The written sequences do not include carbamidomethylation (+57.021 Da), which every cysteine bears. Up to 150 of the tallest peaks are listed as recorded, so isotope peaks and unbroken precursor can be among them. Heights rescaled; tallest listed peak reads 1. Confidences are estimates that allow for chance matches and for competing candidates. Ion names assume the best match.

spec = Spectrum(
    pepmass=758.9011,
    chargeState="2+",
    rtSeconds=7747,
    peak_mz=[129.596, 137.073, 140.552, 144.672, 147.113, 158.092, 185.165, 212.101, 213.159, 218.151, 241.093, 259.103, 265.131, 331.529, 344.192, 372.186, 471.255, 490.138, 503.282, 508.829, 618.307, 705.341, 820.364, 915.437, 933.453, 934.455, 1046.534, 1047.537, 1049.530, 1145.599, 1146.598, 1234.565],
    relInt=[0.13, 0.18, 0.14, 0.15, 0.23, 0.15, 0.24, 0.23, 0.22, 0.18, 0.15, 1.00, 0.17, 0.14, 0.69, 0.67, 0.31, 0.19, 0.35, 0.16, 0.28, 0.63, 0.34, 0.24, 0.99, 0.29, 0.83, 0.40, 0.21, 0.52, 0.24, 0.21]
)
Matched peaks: 147.113 y_1 | 218.151 y_2 | 503.282 y_5 | 618.307 y_6 | 705.341 y_7 | 820.364 y_8 | 933.453 y_9 | 1046.534 y_10 | 1145.599 y_11 | 259.103 b_3 | 372.186 b_4 | 471.255 b_5 | 915.437 y_9-H2O | 241.093 b_3-H2O | 344.192 a_4 | 185.165 internal IV-CO | 213.159 internal IV | 934.455 y_9 13C | 1047.537 y_10 13C | 1146.598 y_11 13C
Putative peptide: GSNIVIIDSN(deam)GDIAK
Estimated confidence: near certain, 99%
Share of listed intensity explained: 81% | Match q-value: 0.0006 | Species: Physcomitrium patens | Observed mass: 1515.788 Da | Stretches of unproven order: G1-N3, G11-I13

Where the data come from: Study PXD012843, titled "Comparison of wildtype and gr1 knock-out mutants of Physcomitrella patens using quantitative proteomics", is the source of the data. The biological material was derived from Physcomitrium patens. The study asks how loss of the plastid/mitochondrial glutathione reductase GR1 affects the moss proteome and redox balance. Wild-type background (redox sensor line) and gr1 knockout protonema were metabolically labelled with 15N and mixed, under low light or after 1 h of high light, with one label swap per light condition. Sample details: material: protonema; treatment: high light; time: 1 h; mixed genotypes: wild type background (plastid roGFP2 sensor line) and gr1 knockout. Proteolytic enzyme: trypsin. MS/MS on Q Exactive, fragmentation by HCD.